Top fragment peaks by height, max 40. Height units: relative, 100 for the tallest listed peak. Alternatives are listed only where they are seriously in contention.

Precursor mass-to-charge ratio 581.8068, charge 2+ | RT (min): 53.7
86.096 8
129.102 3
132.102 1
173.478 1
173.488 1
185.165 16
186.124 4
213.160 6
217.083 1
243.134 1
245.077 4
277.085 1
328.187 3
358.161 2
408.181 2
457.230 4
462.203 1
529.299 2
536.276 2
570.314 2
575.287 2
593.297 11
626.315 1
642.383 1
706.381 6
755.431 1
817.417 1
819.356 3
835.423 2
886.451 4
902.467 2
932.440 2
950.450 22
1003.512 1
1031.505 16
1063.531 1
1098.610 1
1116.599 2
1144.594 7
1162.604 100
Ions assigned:
132.10 → y1 +L
408.18 → y3 +M[Oxidation]E
536.28 → y4 +K
593.30 → y5 +G
706.38 → y6 +I
835.42 → y7 +E
950.45 → y8 +D
1063.53 → y9 +I
213.16 → b2 +VI
328.19 → b3 +D
457.23 → b4 +E
570.31 → b5 +I
755.43 → b7 +GK
902.47 → b8 +M[Oxidation]
1031.51 → b9 +E
243.13 → y2-H2O
529.30 → y5-CH4SO
575.29 → y5-H2O
642.38 → y6-CH4SO
817.42 → y7-H2O
886.45 → y8-CH4SO
932.44 → y8-H2O
185.17 → a2
1003.51 → a9
1162.60 → prec
186.12 → internal GK
217.08 → internal DE-CO
245.08 → internal DE
277.09 → internal M[Oxidation]E
358.16 → internal IDE
462.20 → internal GKM[Oxidation]E
86.10 → imm L/I
Suggested sequence: VIDEIGKM[Oxidation]EL
Posterior probability: 99%
Modifications: oxidation on M8; Chemical formula: C50H87N11O18S; Matched intensity: 93%; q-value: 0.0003; Protein's organism: Homo sapiens; Measured neutral mass: 1161.599 Da

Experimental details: The sample material stems from Homo sapiens. Sample details: run type: fraction series; strain: SK-N-MC expressing HLA-A*02:01; material: cells; health: Ewing sarcoma; treatment: untreated; extract: HLA class I peptides (bb7.2 immunoprecipitation); fraction: 5. Take into account that no protease digestion was applied to these peptides. Instrument | Orbitrap Fusion.